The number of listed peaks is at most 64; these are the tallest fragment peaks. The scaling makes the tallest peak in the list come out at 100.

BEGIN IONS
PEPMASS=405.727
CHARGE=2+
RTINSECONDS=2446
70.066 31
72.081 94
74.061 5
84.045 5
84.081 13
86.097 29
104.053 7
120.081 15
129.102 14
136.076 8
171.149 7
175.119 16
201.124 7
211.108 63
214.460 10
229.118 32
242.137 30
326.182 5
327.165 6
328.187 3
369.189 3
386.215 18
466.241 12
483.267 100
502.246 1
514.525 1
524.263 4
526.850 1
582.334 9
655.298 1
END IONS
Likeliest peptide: (+42.01)-SVVPPNR
ID confidence: 0.98
Other possibilities: -
Monoisotopic mass: 809.4396 Da | Matched intensity: 76% | Cleavages seen: 4 of 6 | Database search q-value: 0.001 | Organism: Mus musculus | Stretches of unproven order: S1-V2, P5-N6
Marked peaks: 70.07: imm. P, 72.08: imm. V, 175.12: y1, 201.12: a2, 211.11: b2-H2O, 229.12: b2, 242.14: y4^2, 328.19: b3, 369.19: y3-NH3, 386.22: y3, 466.24: y4-NH3, 483.27: y4, 582.33: y5

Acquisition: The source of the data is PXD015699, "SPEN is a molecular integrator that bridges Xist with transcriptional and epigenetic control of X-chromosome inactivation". Organism of origin: Mus musculus. Recorded for this sample: material: nuclear extract; extract: GFP-trap immunoprecipitate. The proteins underwent trypsin digestion. Acquisition: HCD on Q Exactive HF-X.